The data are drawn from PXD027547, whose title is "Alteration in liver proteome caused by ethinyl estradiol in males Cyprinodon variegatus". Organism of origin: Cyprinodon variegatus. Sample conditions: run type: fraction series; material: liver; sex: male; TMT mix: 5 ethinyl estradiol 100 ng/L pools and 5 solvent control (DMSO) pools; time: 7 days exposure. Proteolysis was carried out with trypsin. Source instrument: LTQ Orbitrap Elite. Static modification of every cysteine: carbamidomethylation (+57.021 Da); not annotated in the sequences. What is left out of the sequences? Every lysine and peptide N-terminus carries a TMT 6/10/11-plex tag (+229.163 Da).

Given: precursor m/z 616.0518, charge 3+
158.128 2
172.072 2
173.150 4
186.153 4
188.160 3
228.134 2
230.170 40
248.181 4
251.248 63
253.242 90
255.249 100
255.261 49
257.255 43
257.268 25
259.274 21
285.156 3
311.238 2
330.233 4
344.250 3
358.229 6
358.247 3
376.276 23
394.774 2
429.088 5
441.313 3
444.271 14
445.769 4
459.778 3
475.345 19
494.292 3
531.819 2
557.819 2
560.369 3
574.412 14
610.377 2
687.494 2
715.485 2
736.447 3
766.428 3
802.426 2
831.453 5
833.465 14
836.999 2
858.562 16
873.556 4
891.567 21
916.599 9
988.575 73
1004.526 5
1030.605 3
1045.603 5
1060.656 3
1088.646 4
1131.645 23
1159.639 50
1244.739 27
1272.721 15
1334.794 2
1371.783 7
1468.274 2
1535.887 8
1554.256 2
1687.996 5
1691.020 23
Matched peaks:
376.276 y1 +K
475.345 y2 +V
574.412 y3 +V
687.494 y4 +I
344.250 y4^2+
858.562 y6 +GN
1030.605 y8 +GN[+0.9840]
1131.645 y9 +T
358.229 b1 +Q
715.485 b2 +K
358.247 b2^2+
873.556 b4 +TG
988.575 b5 +N[+0.9840]
1045.603 b6 +G
1159.639 b7 +N
1272.721 b8 +I
1371.783 b9 +V
557.819 y9-NH3^2+
736.447 y10-NH3^2+
330.233 a1
1244.739 a8
610.377 precursor-NH3^3+
285.156 int GNI
230.170 tag ion
Peptide candidates:
  QKTGN[+0.9840]GNIVVK - 99%
Elemental formula: C73[13C]12H147N18[15N]3O23; Calculated monoisotopic mass: 1845.1292 Da; Precursor mass error: +2.3 ppm; Explained intensity: 38%; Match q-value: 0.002